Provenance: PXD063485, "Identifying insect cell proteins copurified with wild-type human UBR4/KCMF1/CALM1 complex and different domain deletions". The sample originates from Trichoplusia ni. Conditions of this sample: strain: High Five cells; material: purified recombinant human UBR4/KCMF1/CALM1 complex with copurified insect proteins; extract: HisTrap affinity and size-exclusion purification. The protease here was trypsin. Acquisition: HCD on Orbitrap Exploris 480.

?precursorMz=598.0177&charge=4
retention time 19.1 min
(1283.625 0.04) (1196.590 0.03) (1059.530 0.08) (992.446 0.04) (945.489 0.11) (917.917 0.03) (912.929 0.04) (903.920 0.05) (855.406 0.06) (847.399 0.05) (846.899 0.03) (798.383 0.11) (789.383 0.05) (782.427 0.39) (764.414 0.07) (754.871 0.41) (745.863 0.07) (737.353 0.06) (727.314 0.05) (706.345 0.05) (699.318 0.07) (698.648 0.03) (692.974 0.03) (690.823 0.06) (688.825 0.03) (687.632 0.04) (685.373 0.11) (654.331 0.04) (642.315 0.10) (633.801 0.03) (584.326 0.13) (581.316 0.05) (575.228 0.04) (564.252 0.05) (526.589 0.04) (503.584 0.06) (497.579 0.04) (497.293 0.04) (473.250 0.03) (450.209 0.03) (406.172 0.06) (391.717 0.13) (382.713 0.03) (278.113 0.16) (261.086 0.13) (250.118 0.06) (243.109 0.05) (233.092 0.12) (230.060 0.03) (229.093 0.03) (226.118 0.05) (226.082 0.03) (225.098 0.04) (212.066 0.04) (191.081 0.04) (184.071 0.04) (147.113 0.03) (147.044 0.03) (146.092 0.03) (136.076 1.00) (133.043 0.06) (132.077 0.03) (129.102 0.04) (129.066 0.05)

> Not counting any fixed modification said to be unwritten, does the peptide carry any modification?
Yes: carbamidomethylation on C4.

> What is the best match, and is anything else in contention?
  YNQC[Carbamidomethyl]NNSPQSHNYPTSGRHK (confidence 99%)

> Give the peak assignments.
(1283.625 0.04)[y11] (1196.590 0.03)[y10] (1059.530 0.08)[y9] (992.446 0.04)[y17²⁺] (945.489 0.11)[y8] (917.917 0.03)[?] (912.929 0.04)[?] (903.920 0.05)[y16-NH3²⁺] (855.406 0.06)[y15²⁺] (847.399 0.05)[y15-NH3²⁺ M+1] (846.899 0.03)[y15-NH3²⁺] (798.383 0.11)[y14²⁺] (789.383 0.05)[y14-H2O²⁺] (782.427 0.39)[y7] (764.414 0.07)[y7-H2O] (754.871 0.41)[y13²⁺] (745.863 0.07)[y13-H2O²⁺] (737.353 0.06)[?] (727.314 0.05)[int PQSHNY] (706.345 0.05)[y12²⁺] (699.318 0.07)[?] (698.648 0.03)[?] (692.974 0.03)[?] (690.823 0.06)[?] (688.825 0.03)[?] (687.632 0.04)[?] (685.373 0.11)[y6] (654.331 0.04)[?] (642.315 0.10)[y11²⁺] (633.801 0.03)[y11-NH3²⁺] (584.326 0.13)[y5] (581.316 0.05)[?] (575.228 0.04)[?] (564.252 0.05)[int PQSHN] (526.589 0.04)[?] (503.584 0.06)[y13³⁺] (497.579 0.04)[?] (497.293 0.04)[y4] (473.250 0.03)[y8²⁺] (450.209 0.03)[int PQSH] (406.172 0.06)[b3] (391.717 0.13)[y7²⁺] (382.713 0.03)[y7-H2O²⁺] (278.113 0.16)[b2] (261.086 0.13)[b2-NH3] (250.118 0.06)[a2] (243.109 0.05)[int NQ] (233.092 0.12)[?] (230.060 0.03)[?] (229.093 0.03)[int NN] (226.118 0.05)[int PQ] (226.082 0.03)[?] (225.098 0.04)[int SH] (212.066 0.04)[?] (191.081 0.04)[?] (184.071 0.04)[?] (147.113 0.03)[y1] (147.044 0.03)[?] (146.092 0.03)[?] (136.076 1.00)[Y immonium] (133.043 0.06)[C(cam) immonium] (132.077 0.03)[?] (129.102 0.04)[y1-H2O] (129.066 0.05)[?]

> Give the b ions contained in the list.
b2 and b3.

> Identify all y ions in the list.
y1, y4, y5, y6, y7, y8, y9, y10, y11, y12, y13, y14, y15 and y17.

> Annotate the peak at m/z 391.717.
The ion y7²⁺ gives the peak at m/z 391.717; it corresponds to the last 7 residues (PTSGRHK), charge 2+.